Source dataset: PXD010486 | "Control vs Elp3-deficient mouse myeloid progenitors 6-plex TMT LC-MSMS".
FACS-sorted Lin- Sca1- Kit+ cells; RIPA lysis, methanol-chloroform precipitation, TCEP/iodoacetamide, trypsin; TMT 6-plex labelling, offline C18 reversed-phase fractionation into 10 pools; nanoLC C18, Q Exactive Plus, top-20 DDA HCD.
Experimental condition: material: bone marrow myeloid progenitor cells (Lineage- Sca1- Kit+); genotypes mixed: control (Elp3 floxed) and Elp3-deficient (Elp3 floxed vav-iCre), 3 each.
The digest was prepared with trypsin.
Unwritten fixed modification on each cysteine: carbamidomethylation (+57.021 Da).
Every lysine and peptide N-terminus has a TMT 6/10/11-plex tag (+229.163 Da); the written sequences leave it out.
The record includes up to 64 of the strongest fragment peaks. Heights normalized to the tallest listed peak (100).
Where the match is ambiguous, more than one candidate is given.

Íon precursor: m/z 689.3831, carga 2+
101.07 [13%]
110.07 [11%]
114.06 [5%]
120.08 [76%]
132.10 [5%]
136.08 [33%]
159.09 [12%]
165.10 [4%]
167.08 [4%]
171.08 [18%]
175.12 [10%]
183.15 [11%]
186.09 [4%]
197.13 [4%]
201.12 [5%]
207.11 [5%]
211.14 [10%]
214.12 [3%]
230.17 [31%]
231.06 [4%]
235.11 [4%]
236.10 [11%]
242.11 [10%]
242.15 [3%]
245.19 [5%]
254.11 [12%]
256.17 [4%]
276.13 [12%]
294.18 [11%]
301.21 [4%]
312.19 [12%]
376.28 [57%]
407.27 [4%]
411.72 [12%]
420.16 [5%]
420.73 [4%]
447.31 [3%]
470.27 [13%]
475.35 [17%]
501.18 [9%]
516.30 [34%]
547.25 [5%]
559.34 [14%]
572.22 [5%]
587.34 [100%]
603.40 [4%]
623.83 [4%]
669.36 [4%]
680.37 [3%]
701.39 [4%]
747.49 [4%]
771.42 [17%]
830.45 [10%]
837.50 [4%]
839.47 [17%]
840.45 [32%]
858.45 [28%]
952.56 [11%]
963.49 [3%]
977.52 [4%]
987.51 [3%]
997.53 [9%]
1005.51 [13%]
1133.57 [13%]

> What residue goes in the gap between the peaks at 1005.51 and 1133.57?
For a gap of 128.06, the match is glutamine (Q), with residue mass 128.06.

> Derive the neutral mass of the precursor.
Taking the proton mass 1.00728 off the m/z and then multiplying by 2 gives 1376.752 Da.

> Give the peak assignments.
587.34: b4+
120.08: immonium F
516.30: b3+
840.45: b7-H2O+
230.17: cleaved tag
858.45: b7+
771.42: b6+
559.34: a4+
1133.57: b9+
1005.51: b8+
101.07: immonium Q
276.13: internal FQ
830.45: a7+
547.25: internal PSSFQ
207.11: internal SF-CO
132.10: y1+
245.19: y2+
301.21: b1+
977.52: a8+
235.11: internal SF
987.51: b8-H2O+
242.15: internal QL
680.37: precursor-H2O++

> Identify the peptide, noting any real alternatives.
ASQAPSSFQLL (0.99)

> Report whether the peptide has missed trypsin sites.
No, none.

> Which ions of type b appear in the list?
b1, b3, b4, b6, b7, b8 and b9.

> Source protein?
C-1-tetrahydrofolate synthase, cytoplasmic (Mthfd1, Q922D8), residues 805 to 815.